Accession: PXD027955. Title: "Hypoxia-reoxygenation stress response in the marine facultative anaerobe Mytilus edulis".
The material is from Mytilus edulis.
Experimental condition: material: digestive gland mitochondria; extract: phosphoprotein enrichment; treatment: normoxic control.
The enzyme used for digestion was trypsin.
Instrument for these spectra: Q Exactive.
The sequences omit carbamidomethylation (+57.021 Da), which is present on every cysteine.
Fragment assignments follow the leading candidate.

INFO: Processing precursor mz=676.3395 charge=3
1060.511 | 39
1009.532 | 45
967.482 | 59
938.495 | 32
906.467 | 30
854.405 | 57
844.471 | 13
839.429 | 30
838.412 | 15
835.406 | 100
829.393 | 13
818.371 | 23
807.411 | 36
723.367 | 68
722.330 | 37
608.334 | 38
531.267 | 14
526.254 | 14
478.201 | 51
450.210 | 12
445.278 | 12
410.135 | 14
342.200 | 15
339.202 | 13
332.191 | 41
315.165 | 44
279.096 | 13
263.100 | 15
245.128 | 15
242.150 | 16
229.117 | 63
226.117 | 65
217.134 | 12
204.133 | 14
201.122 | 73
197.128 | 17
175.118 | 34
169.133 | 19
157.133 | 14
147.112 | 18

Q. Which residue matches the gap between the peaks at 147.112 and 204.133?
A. The interval measures 57.021 and matches glycine (G), residue mass 57.021.

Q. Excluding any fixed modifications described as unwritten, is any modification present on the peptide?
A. None to report.

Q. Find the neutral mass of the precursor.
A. M = (m/z − 1.00728) × 3 = 2025.997 Da.

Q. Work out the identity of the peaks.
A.
m/z 147.112: y1
m/z 204.133: y2
m/z 217.134: internal PF-CO
m/z 226.117: internal PQ
m/z 242.150: internal QL
m/z 245.128: internal PF
m/z 279.096: internal DY
m/z 315.165: y3-NH3
m/z 332.191: y3
m/z 339.202: internal LPQ
m/z 410.135: internal MDY
m/z 445.278: y4
m/z 450.210: a4
m/z 478.201: b4
m/z 608.334: y5
m/z 722.330: b6
m/z 723.367: y6
m/z 807.411: a7
m/z 818.371: b7-NH3
m/z 835.406: b7
m/z 854.405: y7
m/z 967.482: y8
m/z 1060.511: b9

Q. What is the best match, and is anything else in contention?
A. NPEHPFLPQLMDYIQGK
How sure: confident
Other candidates: none in contention

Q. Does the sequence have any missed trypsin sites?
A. No.

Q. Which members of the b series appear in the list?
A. b4, b6, b7 and b9.

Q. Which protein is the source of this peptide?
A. Small ribosomal subunit protein mS39 (MEDL_55204, A0A8S3UPG8), residues 334 to 350.